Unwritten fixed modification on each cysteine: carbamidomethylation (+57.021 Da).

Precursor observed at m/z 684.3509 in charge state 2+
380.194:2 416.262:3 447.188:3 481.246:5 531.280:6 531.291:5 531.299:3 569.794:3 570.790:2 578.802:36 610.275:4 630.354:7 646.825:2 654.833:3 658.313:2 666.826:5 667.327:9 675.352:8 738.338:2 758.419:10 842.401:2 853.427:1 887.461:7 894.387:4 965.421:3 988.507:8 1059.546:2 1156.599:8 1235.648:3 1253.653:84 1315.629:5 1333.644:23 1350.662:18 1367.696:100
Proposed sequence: NPPATEQVDLQR (confidence 0.99)
Mods: none | Order taken from the database: L10-R12
Fragment ions: {"y3": 416.262, "y4": 531.291, "y5": 630.354, "y6": 758.419, "y7": 887.461, "y8": 988.507, "y9": 1059.546, "y10": 1156.599, "y10++": 578.802, "y11": 1253.653, "b4": 380.194, "b5": 481.246, "b7": 738.338, "y10-H2O++": 569.794, "y11-H2O": 1235.648, "p-H2O++": 675.352, "p": 1367.696}

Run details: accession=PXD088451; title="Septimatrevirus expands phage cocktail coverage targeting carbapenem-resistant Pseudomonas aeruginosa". Proteolytic enzyme: trypsin. These spectra were measured on timsTOF HT.